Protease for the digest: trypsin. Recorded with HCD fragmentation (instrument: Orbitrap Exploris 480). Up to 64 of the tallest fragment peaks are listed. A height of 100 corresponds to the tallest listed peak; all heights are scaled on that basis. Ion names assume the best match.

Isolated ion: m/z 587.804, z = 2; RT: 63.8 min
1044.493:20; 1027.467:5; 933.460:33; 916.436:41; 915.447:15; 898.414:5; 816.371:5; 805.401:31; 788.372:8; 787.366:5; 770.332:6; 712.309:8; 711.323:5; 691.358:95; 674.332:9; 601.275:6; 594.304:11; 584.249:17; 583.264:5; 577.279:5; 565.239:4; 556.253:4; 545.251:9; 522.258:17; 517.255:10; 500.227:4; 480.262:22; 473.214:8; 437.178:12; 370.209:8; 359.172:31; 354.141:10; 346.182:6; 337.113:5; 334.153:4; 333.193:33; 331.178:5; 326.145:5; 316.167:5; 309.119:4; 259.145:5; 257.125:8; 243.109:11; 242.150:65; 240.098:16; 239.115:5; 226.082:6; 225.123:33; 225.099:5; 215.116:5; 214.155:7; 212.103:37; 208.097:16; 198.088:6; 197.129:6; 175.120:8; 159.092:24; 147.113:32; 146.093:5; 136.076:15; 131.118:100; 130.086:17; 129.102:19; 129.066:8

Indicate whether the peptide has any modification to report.
None to report.

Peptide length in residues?
9 amino acid residues.

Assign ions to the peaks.
147.113 = y1, 333.193 = y2, 480.262 = y3, 594.304 = y4, 691.358 = y5, 346.182 = y5++, 805.401 = y6, 933.460 = y7, 242.150 = b2, 370.209 = b3, 129.102 = y1-H2O, 130.086 = y1-NH3, 316.167 = y2-NH3, 577.279 = y4-NH3, 674.332 = y5-NH3, 788.372 = y6-NH3, 916.436 = y7-NH3, 1044.493 = y8-NH3, 225.123 = b2-NH3, 214.155 = a2, 212.103 = internal-NP, 215.116 = internal-QN-CO, 243.109 = internal-QN, 257.125 = internal-QQ, 326.145 = internal-NPN, 359.172 = internal-PNF, 473.214 = internal-NPNF, 545.251 = internal-PNFW, 159.092 = Imm-W

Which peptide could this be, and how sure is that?
LQQNPNFWK
P(correct): 99%